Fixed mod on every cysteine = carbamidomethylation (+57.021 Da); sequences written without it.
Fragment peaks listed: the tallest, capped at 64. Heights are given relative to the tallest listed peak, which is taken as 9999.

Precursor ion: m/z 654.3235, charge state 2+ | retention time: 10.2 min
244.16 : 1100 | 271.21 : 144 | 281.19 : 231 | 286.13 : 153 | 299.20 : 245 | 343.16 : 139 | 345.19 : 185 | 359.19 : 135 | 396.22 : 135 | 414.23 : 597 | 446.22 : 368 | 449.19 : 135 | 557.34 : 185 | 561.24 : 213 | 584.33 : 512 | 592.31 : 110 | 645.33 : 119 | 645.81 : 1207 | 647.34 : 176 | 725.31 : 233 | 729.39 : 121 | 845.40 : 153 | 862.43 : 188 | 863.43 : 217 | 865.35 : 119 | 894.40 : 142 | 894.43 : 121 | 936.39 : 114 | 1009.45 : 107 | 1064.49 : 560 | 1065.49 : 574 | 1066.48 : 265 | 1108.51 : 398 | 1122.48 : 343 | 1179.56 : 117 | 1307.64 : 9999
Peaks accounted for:
| m/z | ion |
|---|---|
| 359.19 | y3+ |
| 414.23 | b4+ |
| 446.22 | y4+ |
| 561.24 | y5+ |
| 584.33 | b6+ |
| 645.33 | precursor-H2O++ |
| 645.81 | precursor-NH3++ |
| 729.39 | b7-H2O+ |
| 845.40 | b8-NH3+ |
| 862.43 | b8+ |
| 894.43 | y8+ |
| 1009.45 | y9+ |
| 1064.49 | b10+ |
| 1065.49 | b10+ 13C |
| 1108.51 | y10+ |
| 1179.56 | y11+ |
| 1307.64 | precursor+ |
Assignment: KAVDGIYDSDPK
Posterior probability: 99%
Could also be: none in contention
Elemental formula: C57H90N14O21
Precursor mass error: -6.2 ppm
Intensity explained: 78%
Measured neutral mass: 1306.632 Da
Order taken from the database: G5-I6, P11-K12

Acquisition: Enzymatic digestion was performed using trypsin.